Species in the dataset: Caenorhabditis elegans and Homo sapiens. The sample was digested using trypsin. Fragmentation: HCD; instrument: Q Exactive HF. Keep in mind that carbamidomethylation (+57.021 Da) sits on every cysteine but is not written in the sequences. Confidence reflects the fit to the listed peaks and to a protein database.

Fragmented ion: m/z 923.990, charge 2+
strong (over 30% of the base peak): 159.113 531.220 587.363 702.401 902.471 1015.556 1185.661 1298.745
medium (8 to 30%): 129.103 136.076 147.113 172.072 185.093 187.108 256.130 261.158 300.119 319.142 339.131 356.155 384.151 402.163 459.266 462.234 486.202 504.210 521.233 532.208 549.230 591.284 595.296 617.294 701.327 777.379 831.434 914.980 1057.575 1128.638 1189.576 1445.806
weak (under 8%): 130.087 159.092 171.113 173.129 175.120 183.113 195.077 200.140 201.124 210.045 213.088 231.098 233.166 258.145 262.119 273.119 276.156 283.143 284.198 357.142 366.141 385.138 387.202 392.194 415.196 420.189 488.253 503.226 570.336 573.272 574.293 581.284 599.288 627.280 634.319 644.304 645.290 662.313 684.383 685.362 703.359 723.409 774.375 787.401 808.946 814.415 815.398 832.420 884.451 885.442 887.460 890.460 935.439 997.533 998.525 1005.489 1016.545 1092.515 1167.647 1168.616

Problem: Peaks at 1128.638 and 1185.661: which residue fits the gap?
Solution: Between the peaks lies a gap of 57.023, matching glycine (G), for which the residue mass is 57.021.

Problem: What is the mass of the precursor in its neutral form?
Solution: 1845.965 Da, where the mass equals 2 times (m/z − 1.00728).

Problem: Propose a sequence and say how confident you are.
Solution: ETGNFLGLLAEN[+0.9840]GRLNK
Confidence in the match: 0.99
Close rivals: n/a

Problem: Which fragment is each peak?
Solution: y(1)-H2O 129.10; y(1)-NH3 130.09; y(1) 147.11; int(LG) 171.11; int(GN) 172.07; b(2)-H2O 213.09; b(2) 231.10; y(2) 261.16; int(NF) 262.12; int(TGN) 273.12; int(LGL) 284.20; int(GNF) 319.14; b(4)-H2O 384.15; b(4)-NH3 385.14; b(4) 402.16; int(TGNF) 420.19; a(5) 521.23; b(5)-H2O 531.22; b(5)-NH3 532.21; b(5) 549.23; y(5)-NH3 570.34; y(5) 587.36; a(6) 634.32; b(6)-H2O 644.30; b(6)-NH3 645.29; b(6) 662.31; y(6)-NH3 685.36; b(7)-H2O 701.33; y(13)²⁺ 723.41; y(15)²⁺ 808.95; b(8)-H2O 814.42; b(8)-NH3 815.40; y(7) 831.43; b(8) 832.42; y(8)-H2O 884.45; y(8)-NH3 885.44; y(8) 902.47; precursor-H2O²⁺ 914.98; b(10)-H2O 998.53; y(9) 1015.56; b(10) 1016.55; y(10) 1128.64; y(11)-H2O 1167.65; y(11) 1185.66; y(12) 1298.75; y(13) 1445.81

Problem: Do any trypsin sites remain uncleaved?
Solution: 1, on the C-terminal side of R14.

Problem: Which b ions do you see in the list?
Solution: b2, b4, b5, b6, b8 and b10.

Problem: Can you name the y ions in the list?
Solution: y1, y2, y5, y7, y8, y9, y10, y11, y12, y13 and y15.